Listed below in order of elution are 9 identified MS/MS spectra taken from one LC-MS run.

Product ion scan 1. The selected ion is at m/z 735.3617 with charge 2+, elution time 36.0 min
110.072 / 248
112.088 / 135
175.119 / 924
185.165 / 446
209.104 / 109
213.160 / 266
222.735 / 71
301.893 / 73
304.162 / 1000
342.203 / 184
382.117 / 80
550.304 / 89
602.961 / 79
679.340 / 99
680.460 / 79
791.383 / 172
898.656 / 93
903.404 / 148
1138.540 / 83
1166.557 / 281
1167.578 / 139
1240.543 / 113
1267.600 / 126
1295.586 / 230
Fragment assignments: 175.119 [y1 +R]; 304.162 [y2 +E]; 791.383 [y6]; 213.160 [b2 +LV]; 342.203 [b3 +E]; 550.304 [b5 +AH]; 679.340 [b6 +E]; 1166.557 [b10]; 903.404 [y7-NH3]; 1240.543 [y10-NH3]; 185.165 [a2]; 209.104 [internal AH]; 110.072 [Imm-H]; 112.088 [Imm-R-NH3]
Proposed sequence: LVEAHEAMREER, 99%
Mods: none
Monoisotopic mass: 1468.7093 Da
Precursor error: -0.3 ppm
Protein's organism: Leishmania tarentolae
Measured neutral mass: 1468.709 Da

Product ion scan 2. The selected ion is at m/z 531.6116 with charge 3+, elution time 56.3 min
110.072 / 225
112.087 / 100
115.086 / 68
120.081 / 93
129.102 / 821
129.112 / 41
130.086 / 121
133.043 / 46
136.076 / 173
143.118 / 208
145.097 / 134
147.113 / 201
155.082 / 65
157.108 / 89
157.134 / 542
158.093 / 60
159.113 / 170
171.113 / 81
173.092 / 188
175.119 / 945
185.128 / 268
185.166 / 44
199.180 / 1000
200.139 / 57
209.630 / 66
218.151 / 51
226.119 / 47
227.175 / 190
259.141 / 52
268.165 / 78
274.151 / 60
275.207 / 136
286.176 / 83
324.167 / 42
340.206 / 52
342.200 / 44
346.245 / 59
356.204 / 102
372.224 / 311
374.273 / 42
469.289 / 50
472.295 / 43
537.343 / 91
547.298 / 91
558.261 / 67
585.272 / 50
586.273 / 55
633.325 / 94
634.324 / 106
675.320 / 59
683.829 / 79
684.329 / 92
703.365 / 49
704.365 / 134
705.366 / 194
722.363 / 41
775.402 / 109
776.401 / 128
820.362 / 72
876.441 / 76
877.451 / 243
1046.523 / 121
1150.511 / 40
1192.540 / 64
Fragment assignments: 175.119 [y1 +R]; 209.630 [y3(2+) +SR]; 547.298 [y4 +E]; 274.151 [y4(2+)]; 683.829 [y11(2+)]; 227.175 [b2 +LL]; 342.200 [b3 +D]; 1046.523 [b9]; 157.108 [y1-H2O]; 158.093 [y1-NH3]; 675.320 [y11-NH3(2+)]; 199.180 [a2]; 112.087 [Imm-R-NH3]; 120.081 [Imm-F]; 129.112 [Imm-R]; 684.329 [y11(2+) M+1]
Proposed sequence: LLDQSARFDESRR, 90%
Mods: none
Monoisotopic mass: 1591.8067 Da
Precursor error: +4.0 ppm
Protein's organism: Leishmania tarentolae
Measured neutral mass: 1591.813 Da

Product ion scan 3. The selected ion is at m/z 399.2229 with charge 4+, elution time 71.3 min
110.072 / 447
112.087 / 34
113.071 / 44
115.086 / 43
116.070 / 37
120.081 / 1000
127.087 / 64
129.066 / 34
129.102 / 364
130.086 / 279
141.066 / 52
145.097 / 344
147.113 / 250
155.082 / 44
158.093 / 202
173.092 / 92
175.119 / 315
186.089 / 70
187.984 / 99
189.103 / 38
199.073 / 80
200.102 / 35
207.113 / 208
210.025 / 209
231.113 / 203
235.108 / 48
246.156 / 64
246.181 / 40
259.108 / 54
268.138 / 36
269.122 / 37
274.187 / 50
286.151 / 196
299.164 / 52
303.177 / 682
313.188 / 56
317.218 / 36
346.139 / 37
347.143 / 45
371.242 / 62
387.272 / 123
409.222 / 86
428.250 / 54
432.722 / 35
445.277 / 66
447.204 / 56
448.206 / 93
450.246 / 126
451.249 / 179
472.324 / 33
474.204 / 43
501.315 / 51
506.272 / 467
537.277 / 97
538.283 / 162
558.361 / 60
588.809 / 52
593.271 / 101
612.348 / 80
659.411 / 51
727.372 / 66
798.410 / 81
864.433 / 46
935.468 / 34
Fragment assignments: 147.113 [y1 +K]; 246.181 [y2 +V]; 317.218 [y3 +A]; 445.277 [y4 +Q]; 558.361 [y5 +I]; 173.092 [b2 +TA]; 129.102 [y1-H2O]; 130.086 [y1-NH3]; 428.250 [y4-NH3]; 155.082 [b2-H2O]; 145.097 [a2]; 313.188 [internal IQA]; 450.246 [internal HIQA]; 110.072 [Imm-H]; 112.087 [Imm-R-NH3]
Proposed sequence: TADNRIIDHIQAVK, 90%
Mods: none
Monoisotopic mass: 1592.8635 Da
Precursor error: -0.6 ppm
Protein's organism: Leishmania tarentolae
Measured neutral mass: 1592.862 Da

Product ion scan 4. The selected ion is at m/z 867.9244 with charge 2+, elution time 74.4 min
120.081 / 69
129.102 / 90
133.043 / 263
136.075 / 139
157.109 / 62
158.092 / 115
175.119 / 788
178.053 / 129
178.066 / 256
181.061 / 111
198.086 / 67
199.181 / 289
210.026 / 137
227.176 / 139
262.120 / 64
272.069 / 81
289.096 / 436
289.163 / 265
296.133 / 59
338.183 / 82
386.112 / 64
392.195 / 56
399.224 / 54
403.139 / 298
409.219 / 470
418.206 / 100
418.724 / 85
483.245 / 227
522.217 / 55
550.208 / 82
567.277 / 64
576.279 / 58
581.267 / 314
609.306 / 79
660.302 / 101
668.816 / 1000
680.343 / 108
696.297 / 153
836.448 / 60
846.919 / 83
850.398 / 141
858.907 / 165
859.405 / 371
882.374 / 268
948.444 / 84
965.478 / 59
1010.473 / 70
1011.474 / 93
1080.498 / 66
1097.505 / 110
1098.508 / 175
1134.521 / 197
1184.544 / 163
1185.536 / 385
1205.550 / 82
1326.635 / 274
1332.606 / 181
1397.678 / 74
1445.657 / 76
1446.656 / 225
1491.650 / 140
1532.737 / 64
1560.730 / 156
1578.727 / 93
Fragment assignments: 175.119 [y1 +R]; 338.183 [y2 +Y]; 409.219 [y3 +A]; 609.306 [y5 +AE]; 680.343 [y6 +A]; 836.448 [y7 +R]; 965.478 [y8 +E]; 483.245 [y8(2+)]; 576.279 [y10(2+) +GE]; 668.816 [y12(2+) +NA]; 227.176 [b2 +LL]; 399.224 [b4 +GD]; 1326.635 [b13]; 1397.678 [b14 +A]; 1560.730 [b15 +Y]; 157.109 [y1-H2O]; 158.092 [y1-NH3]; 392.195 [y3-NH3]; 948.444 [y8-NH3]; 1134.521 [y10-NH3]; 1205.550 [y11-NH3]; 660.302 [y12-NH3(2+)]; 1491.650 [y14-NH3]; 567.277 [b6-NH3]; 882.374 [b9-NH3]; 199.181 [a2]; 1532.737 [a15]; 858.907 [precursor-H2O(2+)]; 859.405 [precursor-NH3(2+)]; 136.075 [Imm-Y]
Proposed sequence: LLGDNAGEERAAEAYR, 99%
Mods: none
Monoisotopic mass: 1733.8333 Da
Precursor error: +0.6 ppm
Protein's organism: Leishmania tarentolae
Measured neutral mass: 1733.834 Da
Likely also present: C[Carbamidomethyl]QNFSSKWDYENR (2+, m/z 867.37): 289.096 [b2]; 289.163 [y2]; 403.139 [b3]; 418.206 [y3]; 550.208 [b4]; 581.267 [y4]; 696.297 [y5]; 1010.473 [y7]; 1097.505 [y8]

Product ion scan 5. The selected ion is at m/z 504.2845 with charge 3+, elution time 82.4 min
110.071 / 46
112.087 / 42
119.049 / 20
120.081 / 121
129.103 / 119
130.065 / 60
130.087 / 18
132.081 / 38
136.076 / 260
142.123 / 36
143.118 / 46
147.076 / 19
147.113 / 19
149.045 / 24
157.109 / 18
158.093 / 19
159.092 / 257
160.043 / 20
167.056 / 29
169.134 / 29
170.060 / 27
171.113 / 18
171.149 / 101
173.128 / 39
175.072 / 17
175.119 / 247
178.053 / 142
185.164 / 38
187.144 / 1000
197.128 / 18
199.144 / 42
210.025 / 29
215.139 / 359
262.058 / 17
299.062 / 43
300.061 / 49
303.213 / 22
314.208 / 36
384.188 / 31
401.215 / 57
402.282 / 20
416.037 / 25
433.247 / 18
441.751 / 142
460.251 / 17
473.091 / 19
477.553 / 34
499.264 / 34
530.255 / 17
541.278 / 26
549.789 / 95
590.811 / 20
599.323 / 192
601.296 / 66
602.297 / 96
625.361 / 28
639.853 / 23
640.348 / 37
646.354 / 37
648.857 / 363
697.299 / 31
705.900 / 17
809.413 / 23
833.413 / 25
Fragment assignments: 175.119 [y1 +R]; 625.361 [y4 +FFR]; 441.751 [y6(2+) +KE]; 499.264 [y7(2+) +D]; 549.789 [y8(2+) +T]; 599.323 [y9(2+) +V]; 648.857 [y10(2+) +V]; 215.139 [b2 +TL]; 314.208 [b3 +V]; 590.811 [b10(2+)]; 157.109 [y1-H2O]; 158.093 [y1-NH3]; 541.278 [y8-NH3(2+)]; 639.853 [y10-H2O(2+)]; 640.348 [y10-NH3(2+)]; 197.128 [b2-H2O]; 187.144 [a2]; 171.149 [internal VV-CO]; 199.144 [internal VV]; 112.087 [Imm-R-NH3]; 120.081 [Imm-F]
Proposed sequence: TLVVTDKEFFRR, 99%
Mods: none
Monoisotopic mass: 1509.8304 Da
Precursor error: +0.9 ppm
Protein's organism: Leishmania tarentolae
Measured neutral mass: 1509.832 Da

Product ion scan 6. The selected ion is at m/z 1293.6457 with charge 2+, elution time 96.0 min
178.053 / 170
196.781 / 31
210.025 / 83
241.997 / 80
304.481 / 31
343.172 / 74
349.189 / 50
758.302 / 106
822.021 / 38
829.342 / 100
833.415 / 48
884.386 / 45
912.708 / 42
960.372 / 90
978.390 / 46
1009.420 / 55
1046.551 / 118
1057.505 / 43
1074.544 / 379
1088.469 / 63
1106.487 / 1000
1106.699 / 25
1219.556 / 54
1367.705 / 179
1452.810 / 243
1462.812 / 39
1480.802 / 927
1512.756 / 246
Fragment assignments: 349.189 [y3 +AMK]; 1009.420 [y9]; 1106.487 [y10 +P]; 1219.556 [y11 +I]; 1512.756 [y14 +PPV]; 343.172 [b3 +EGR]; 833.415 [b8]; 1074.544 [b10 +QL]; 1367.705 [b13 +PPV]; 1480.802 [b14 +I]; 1088.469 [y10-H2O]; 1057.505 [b10-NH3]; 1462.812 [b14-H2O]; 1046.551 [a10]; 1452.810 [a14]
Proposed sequence: EGRPHGAQQLPPVIPPSSMEEAMK, 90%
Mods: none
Monoisotopic mass: 2585.2730 Da
Precursor error: +1.5 ppm
Protein's organism: Leishmania tarentolae
Measured neutral mass: 2585.277 Da

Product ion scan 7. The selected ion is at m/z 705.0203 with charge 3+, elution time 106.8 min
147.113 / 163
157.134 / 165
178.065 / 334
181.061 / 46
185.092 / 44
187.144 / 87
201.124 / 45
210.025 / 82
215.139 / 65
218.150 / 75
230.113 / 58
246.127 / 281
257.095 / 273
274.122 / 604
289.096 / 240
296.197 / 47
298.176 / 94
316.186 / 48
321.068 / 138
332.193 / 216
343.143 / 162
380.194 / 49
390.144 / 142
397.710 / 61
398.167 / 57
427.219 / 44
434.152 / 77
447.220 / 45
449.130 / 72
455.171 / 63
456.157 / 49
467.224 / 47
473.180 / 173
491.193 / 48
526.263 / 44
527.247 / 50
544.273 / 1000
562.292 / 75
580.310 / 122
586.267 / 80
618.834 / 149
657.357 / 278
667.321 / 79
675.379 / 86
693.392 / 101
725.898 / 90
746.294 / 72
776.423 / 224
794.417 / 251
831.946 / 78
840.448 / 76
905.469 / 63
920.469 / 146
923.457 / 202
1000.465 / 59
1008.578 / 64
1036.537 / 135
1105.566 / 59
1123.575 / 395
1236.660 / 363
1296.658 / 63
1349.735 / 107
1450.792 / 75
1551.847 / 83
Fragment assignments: 147.113 [y1 +K]; 218.150 [y2 +A]; 332.193 [y3 +N]; 447.220 [y4 +D]; 544.273 [y5 +P]; 657.357 [y6 +L]; 794.417 [y7 +H]; 397.710 [y7(2+)]; 923.457 [y8 +E]; 1036.537 [y9 +I]; 1123.575 [y10 +S]; 562.292 [y10(2+)]; 1236.660 [y11 +L]; 618.834 [y11(2+)]; 1349.735 [y12 +I]; 675.379 [y12(2+)]; 1450.792 [y13 +T]; 725.898 [y13(2+)]; 1551.847 [y14 +T]; 776.423 [y14(2+)]; 840.448 [y15(2+) +Q]; 920.469 [y16(2+) +C[Carbamidomethyl]]; 667.321 [y17(3+) +C[Carbamidomethyl]]; 274.122 [b2 +LC[Carbamidomethyl]]; 434.152 [b3 +C[Carbamidomethyl]]; 201.124 [y2-NH3]; 526.263 [y5-H2O]; 527.247 [y5-NH3]; 1105.566 [y10-H2O]; 831.946 [y15-NH3(2+)]; 746.294 [b6-H2O]; 246.127 [a2]; 187.144 [internal TI-CO]; 215.139 [internal TI]; 230.113 [internal QT]; 289.096 [internal C[Carbamidomethyl]Q]; 298.176 [internal TTI-H2O]; 316.186 [internal TTI]; 321.068 [internal C[Carbamidomethyl]C[Carbamidomethyl]]; 380.194 [internal IEH]; 390.144 [internal C[Carbamidomethyl]QT]; 398.167 [internal PDNA]; 449.130 [internal C[Carbamidomethyl]C[Carbamidomethyl]Q]; 467.224 [internal SIEH]; 491.193 [internal C[Carbamidomethyl]QTT]
Proposed sequence: LC[Carbamidomethyl]C[Carbamidomethyl]QTTILSIEHLPDNAK, 99%
Mods: carbamidomethylation on C2 and carbamidomethylation on C3
Monoisotopic mass: 2112.0344 Da
Precursor error: +2.2 ppm
Protein's organism: Leishmania tarentolae
Measured neutral mass: 2112.039 Da

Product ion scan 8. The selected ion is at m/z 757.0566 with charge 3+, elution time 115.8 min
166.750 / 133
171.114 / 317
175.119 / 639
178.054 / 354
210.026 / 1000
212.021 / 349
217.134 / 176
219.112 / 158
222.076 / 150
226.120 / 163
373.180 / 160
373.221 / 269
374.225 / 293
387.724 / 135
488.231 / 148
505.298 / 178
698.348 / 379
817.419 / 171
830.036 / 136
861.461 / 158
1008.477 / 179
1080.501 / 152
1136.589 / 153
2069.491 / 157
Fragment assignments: 175.119 [y1 +R]; 373.180 [b3 +SER]; 698.348 [b6 +PLD]; 1008.477 [b8 +YF]; 373.221 [internal FKP]
Proposed sequence: SERPLDYFKPFPDFRAQR, 90%
Mods: none
Monoisotopic mass: 2268.1440 Da
Precursor error: +1.8 ppm
Protein's organism: Leishmania tarentolae
Measured neutral mass: 2268.148 Da

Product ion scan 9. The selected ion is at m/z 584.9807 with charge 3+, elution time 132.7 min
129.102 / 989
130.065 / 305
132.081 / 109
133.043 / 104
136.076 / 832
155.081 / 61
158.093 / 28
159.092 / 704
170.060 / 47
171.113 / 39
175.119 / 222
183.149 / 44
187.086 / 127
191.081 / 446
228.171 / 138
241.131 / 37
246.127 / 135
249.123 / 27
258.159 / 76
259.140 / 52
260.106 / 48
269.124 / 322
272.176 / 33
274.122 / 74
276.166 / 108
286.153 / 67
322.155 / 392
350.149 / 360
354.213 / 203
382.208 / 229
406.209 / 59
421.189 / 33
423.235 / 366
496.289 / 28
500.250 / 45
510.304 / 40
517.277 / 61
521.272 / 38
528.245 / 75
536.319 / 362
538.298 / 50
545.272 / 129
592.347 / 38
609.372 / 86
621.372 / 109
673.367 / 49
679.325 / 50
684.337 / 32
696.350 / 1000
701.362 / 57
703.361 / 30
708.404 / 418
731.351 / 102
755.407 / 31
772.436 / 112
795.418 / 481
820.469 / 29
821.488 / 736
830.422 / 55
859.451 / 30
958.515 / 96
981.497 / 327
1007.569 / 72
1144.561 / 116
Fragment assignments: 175.119 [y1 +R]; 276.166 [y2 +T]; 423.235 [y3 +F]; 536.319 [y4 +L]; 696.350 [y5 +C[Carbamidomethyl]]; 795.418 [y6 +V]; 981.497 [y7 +W]; 1144.561 [y8 +Y]; 228.171 [b2 +VK]; 496.289 [b5 +PGN]; 609.372 [b6 +I]; 772.436 [b7 +Y]; 958.515 [b8 +W]; 158.093 [y1-NH3]; 258.159 [y2-H2O]; 259.140 [y2-NH3]; 406.209 [y3-NH3]; 679.325 [y5-NH3]; 592.347 [b6-NH3]; 755.407 [b7-NH3]; 155.081 [internal PG]; 246.127 [internal C[Carbamidomethyl]L-CO]; 249.123 [internal FT]; 260.106 [internal VC[Carbamidomethyl]]; 269.124 [internal PGN]; 274.122 [internal C[Carbamidomethyl]L]; 286.153 [internal WV]; 382.208 [internal PGNI]; 421.189 [internal C[Carbamidomethyl]LF]; 545.272 [internal PGNIY]; 731.351 [internal PGNIYW]; 133.043 [Imm-C(cam)]; 136.076 [Imm-Y]; 159.092 [Imm-W]
Proposed sequence: VKPGNIYWVC[Carbamidomethyl]LFTR, 99%
Mods: carbamidomethylation on C10
Monoisotopic mass: 1751.9181 Da
Precursor error: +1.2 ppm
Protein's organism: Leishmania tarentolae
Measured neutral mass: 1751.920 Da
Likely also present: YWLSGYILR (2+, m/z 585.82): 350.149 [b2]; 621.372 [y5]; 708.404 [y6]; 821.488 [y7]; 1007.569 [y8]

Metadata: Species listed for the study: Leishmania tarentolae and Trypanosoma cruzi cruzi. Protein cleavage by trypsin. The spectra come from Q Exactive, and fragmentation was by HCD.